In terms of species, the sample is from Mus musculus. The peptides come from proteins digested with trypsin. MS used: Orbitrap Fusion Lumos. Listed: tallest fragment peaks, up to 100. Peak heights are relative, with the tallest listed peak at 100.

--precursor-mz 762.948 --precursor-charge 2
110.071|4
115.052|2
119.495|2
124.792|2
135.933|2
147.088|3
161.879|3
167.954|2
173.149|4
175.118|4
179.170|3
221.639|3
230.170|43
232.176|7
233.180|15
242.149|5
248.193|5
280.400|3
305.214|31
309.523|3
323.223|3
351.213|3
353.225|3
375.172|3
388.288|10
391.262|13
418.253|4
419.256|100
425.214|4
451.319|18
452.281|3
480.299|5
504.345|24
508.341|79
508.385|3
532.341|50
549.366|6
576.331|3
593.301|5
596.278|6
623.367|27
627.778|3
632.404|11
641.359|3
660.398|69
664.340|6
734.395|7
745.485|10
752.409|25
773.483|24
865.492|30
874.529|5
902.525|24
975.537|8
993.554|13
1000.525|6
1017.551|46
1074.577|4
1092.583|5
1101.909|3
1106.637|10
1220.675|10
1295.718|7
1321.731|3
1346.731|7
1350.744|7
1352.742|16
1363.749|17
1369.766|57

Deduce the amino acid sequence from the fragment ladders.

The 2+ precursor ion, m/z 762.948, has neutral mass 1523.881 Da.

In the y series, reading runs from the C-terminus and begins at water plus a proton (19.018):
y1 451.319: +432.301 = K(+304.21)
y2 508.341: +57.022 = G
y3 623.367: +115.026 = D
y4 752.409: +129.042 = E
y5 865.492: +113.083 = L/I
y6 993.554: +128.062 = Q
y7 1106.637: +113.083 = L/I
Beyond the last y ion, up to the whole peptide (MH+): 418.25 = N with the terminal +304.21

Reading from the N-terminal end, the b series starts at a proton (1.007):
b1 419.256: +418.249 = N with the terminal +304.21
b2 532.341: +113.085 = L/I
b3 660.398: +128.057 = Q
b4 773.483: +113.085 = L/I
b5 902.525: +129.042 = E
b6 1017.551: +115.026 = D
b7 1074.577: +57.026 = G
Difference between MH+ less water and the last b ion: 432.30 = K(+304.21)

The peptide [TMTpro]-NIQLEDGK[TMTpro] is the match, with a theoretical mass of 1523.880 Da. Caveat: nothing in these steps tells L from I.

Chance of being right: 99%
Ions assigned:
y1	451.319
y2	508.341
y3	623.367
y4	752.409
y5	865.492
y6	993.554
y7	1106.637
b1	419.256
b2	532.341
b3	660.398
b4	773.483
b5	902.525
b6	1017.551
b7	1074.577
y4-H2O	734.395
y6-H2O	975.537
b6-NH3	1000.525
a1	391.262
a2	504.345
a3	632.404
a4	745.485
a5	874.529
internal IQ	242.149
whole tag	305.214